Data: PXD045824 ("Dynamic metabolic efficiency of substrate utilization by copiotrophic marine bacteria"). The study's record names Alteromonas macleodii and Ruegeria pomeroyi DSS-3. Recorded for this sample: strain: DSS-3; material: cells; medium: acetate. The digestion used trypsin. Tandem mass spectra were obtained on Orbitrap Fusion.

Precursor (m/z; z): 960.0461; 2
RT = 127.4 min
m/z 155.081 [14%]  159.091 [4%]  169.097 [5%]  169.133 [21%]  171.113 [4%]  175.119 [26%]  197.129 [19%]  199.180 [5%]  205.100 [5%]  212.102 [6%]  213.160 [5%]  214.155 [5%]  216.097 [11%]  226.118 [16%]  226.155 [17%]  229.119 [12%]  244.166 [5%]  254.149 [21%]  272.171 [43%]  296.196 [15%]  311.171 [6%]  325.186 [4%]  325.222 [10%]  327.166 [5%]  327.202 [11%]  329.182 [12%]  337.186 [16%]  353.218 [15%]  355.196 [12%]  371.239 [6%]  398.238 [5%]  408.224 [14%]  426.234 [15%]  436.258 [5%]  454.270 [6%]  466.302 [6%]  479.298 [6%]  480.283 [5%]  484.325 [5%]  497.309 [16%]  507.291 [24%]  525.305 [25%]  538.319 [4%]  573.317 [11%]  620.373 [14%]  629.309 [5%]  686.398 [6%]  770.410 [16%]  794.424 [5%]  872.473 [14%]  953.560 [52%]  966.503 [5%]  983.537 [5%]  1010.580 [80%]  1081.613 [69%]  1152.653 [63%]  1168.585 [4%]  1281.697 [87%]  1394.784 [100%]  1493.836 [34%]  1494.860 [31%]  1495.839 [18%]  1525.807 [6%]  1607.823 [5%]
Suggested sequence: ATGPVVIEAAGPGLLAMVPR
Conf.: 99%
Theoretical neutral mass: 1918.0710 Da | Mass error: +3.5 ppm | Cleavages seen: 13 of 19 | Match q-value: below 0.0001 | Protein: Thiamine diphosphokinase (SPO1321, Q5LTU1) | Residues: 188-207 | Protein's organism: Ruegeria pomeroyi | Residues whose order the peaks leave open: A1-P4, P12-L14, A16-M17
Fragment assignments:
- y14+, 1394.784
- y13+, 1281.697
- y10+, 1010.580
- y11+, 1081.613
- y12+, 1152.653
- y9+, 953.560
- y2+, 272.171
- y15+, 1493.836
- y1+, 175.119
- b6+, 525.305
- b6-H2O+, 507.291
- int. GPV, 254.149
- int. PV-CO, 169.133
- int. PV, 197.129
- a6+, 497.309
- int. AGP, 226.118
- int. GPVV, 353.218
- b5+, 426.234
- int. PVV, 296.196
- b7-H2O+, 620.373
- b2-H2O+, 155.081
- b5-H2O+, 408.224
- int. TGPV, 355.196
- y5+, 573.317
- y3+, 371.239
- y6+, 686.398
- b3-H2O+, 212.102
- b4+, 327.166
- int. VI, 213.160
- a5+, 398.238
- int. GPGL, 325.186
- int. GL, 171.113
- int. PVVIE, 538.319